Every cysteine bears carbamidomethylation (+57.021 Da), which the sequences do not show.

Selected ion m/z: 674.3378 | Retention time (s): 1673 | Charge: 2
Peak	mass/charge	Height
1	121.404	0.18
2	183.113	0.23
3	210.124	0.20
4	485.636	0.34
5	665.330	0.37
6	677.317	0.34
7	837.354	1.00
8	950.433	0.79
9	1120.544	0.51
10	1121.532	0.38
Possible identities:
  QVGIICGQESTR	strong, 90%
Modifications: only the fixed ones
Calculated monoisotopic mass: 1346.6612 Da
Explained intensity: 74%
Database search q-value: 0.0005
Protein: TGF-beta-activated kinase 1 and MAP3K7-binding protein 1 (TAB1, Q15750)
Stretches of unproven order: Q1-V2, G3-I4, G7-R12
Fragment matches: b2-H2O = 210.124, p-H2O²⁺ = 665.330, y6 = 677.317, y7 = 837.354, y8 = 950.433, y10 = 1120.544

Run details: Sample: Homo sapiens. Recorded for this sample: extract: immunoprecipitation of PFN1; genotype: wild-type PFN1. Enzymatic digestion was performed using trypsin. MS instrument: Q Exactive | fragmentation: HCD.